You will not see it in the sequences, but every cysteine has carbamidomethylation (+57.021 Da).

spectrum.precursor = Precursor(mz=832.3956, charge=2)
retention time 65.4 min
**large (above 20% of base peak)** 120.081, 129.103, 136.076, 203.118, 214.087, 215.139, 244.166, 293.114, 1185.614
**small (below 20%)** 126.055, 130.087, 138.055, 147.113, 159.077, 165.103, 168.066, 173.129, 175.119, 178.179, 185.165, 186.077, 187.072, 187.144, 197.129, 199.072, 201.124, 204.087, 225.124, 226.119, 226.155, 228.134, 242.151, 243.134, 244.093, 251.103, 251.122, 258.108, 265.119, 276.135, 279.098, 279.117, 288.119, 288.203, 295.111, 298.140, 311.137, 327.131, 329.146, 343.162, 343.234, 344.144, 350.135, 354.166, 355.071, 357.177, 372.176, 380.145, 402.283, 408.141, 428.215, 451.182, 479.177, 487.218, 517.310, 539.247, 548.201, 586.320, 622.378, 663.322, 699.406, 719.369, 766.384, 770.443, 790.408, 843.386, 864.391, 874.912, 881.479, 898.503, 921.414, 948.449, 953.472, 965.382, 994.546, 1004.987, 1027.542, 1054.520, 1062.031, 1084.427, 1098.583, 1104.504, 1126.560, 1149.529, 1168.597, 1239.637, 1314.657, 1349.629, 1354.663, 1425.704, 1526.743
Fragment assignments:
mz,ion
129.103,y1-H2O
130.087,y1-NH3
136.076,imm(Y)
147.113,y1
159.077,a2
187.072,b2
226.155,y2-H2O
244.166,y2
288.119,internal ESA
311.137,internal AEQ-H2O
329.146,internal AEQ
343.162,internal NEV
343.234,y3
350.135,b3
357.177,internal LNE
380.145,internal YES
408.141,internal DYE
428.215,internal ALNE
451.182,a4
479.177,b4
548.201,b5-H2O
586.320,y5
699.406,y6
770.443,y7
881.479,y8-NH3
898.503,y8
965.382,b9
1027.542,y9
1098.583,y10
1168.597,y11-NH3
1185.614,y11
1314.657,y12
Proposed peptide: ADYESAEQALNEVPK
Reliability: 99%
Modified residues: none
Formula: C71H110N18O28
Monoisotopic mass: 1662.7737 Da
Precursor error: +1.8 ppm
Bond coverage: 12 of 14
Measured neutral mass: 1662.777 Da
Peptide ends: one end was not made by the enzyme

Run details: Peptides were generated by digestion with trypsin. Recorded with HCD fragmentation (instrument: Orbitrap Fusion Lumos).